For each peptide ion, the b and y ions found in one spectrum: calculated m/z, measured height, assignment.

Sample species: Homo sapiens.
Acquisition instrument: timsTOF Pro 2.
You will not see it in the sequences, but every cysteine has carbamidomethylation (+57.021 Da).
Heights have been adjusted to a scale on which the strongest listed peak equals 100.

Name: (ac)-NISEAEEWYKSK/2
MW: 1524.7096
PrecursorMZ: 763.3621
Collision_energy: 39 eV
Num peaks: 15
357.177 100 b3
362.240 59 y3
486.219 34 b4
525.303 24 y4
557.257 32 b5
686.299 73 b6
711.382 56 y5
815.342 45 b7
840.425 21 y6
969.468 47 y7
1001.421 35 b8
1040.505 37 y8
1164.484 24 b9
1169.547 22 y9
1379.611 30 b11

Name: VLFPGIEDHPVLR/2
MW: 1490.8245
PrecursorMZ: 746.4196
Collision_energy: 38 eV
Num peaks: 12
213.160 52 b2
360.228 48 b3
387.271 31 y3
457.281 84 b4
484.324 34 y4
621.383 100 y5
736.410 23 y6
865.453 38 y7
978.537 55 y8
1035.558 23 y9
1132.611 39 y10
1279.679 35 y11

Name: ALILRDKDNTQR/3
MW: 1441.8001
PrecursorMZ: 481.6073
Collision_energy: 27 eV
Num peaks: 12
404.225 4 y3
463.277 19 b8++
516.763 13 y8++
518.268 33 y4
570.822 4 b10++
573.305 100 y9++
629.847 82 y10++
633.295 17 y5
634.852 18 b11++
686.389 28 y11++
761.390 7 y6
876.417 27 y7